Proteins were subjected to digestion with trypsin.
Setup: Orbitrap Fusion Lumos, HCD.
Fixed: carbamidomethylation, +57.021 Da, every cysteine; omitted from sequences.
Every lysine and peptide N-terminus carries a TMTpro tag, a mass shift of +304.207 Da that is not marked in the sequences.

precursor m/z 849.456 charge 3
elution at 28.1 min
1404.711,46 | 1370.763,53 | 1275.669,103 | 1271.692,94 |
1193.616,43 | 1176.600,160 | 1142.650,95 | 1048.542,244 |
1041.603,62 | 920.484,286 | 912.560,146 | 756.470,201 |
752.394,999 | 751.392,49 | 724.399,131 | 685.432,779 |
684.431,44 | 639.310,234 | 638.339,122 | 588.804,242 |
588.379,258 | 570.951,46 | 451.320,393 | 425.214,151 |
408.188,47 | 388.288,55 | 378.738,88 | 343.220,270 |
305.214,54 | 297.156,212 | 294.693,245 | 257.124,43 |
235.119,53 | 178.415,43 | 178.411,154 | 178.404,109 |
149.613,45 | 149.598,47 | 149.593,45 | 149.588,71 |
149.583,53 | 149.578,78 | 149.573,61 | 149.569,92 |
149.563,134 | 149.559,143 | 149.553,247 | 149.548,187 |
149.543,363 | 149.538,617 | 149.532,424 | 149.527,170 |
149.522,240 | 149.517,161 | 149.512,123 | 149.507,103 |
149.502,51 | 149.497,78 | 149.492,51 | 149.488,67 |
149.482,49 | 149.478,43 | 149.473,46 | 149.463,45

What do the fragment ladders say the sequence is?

Charge 3+ and m/z 849.456 put the neutral mass of the precursor at 2545.346 Da.

In the y series, reading runs from the C-terminus and begins at water plus a proton (19.018):
y1 451.320: +432.302 = K(+304.21)
y2 588.379: +137.059 = H
y3 685.432: +97.053 = P
y4 756.470: +71.038 = A
y? 912.560: +156.090 = maybe R, or G + V; order not shown
y? 1041.603: +129.043 = E
y? 1142.650: +101.047 = T
y? 1271.692: +129.042 = E
y? 1370.763: +99.071 = V
Beyond the last y ion, up to the whole peptide (MH+): 1175.59 = a gap that this step does not resolve

b-ion ladder, read starting at the N-terminus, from a single proton (1.007):
b? 639.310: +638.303 = a gap that this step does not resolve
b? 752.394: +113.084 = L/I
b? 920.484: +168.090 = maybe A + P; order not shown
b? 1048.542: +128.058 = Q
b? 1176.600: +128.058 = Q
b? 1275.669: +99.069 = V
b? 1404.711: +129.042 = E

Together the steps give <gap 638.303>L<gap 168.090>QQVETE<gap 156.090>APHK, with each open stretch written as its mass. Read L as L or I.

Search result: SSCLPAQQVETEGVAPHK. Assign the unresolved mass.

638.303 Da is (tmtpro)-SSC(cam), whose residues add up to 638.302.
168.090 Da is PA, whose residues add up to 168.090.
156.090 Da is GV, whose residues add up to 156.090.
Its calculated mass is 2545.346 Da, and the precursor gives 2545.346.

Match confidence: 0.99
Fragment annotation: 451.320 y1+, 588.379 y2+, 294.693 y2++, 685.432 y3+, 343.220 y3++, 756.470 y4+, 378.738 y4++, 912.560 y6+, 1041.603 y7+, 1142.650 y8+, 1271.692 y9+, 1370.763 y10+, 639.310 b3+, 752.394 b4+, 920.484 b6+, 1048.542 b7+, 1176.600 b8+, 1275.669 b9+, 1404.711 b10+, 724.399 a4+, 235.119 PH internal, 257.124 QQ internal, 297.156 PAQ internal, 425.214 PAQQ internal, 305.214 tag ion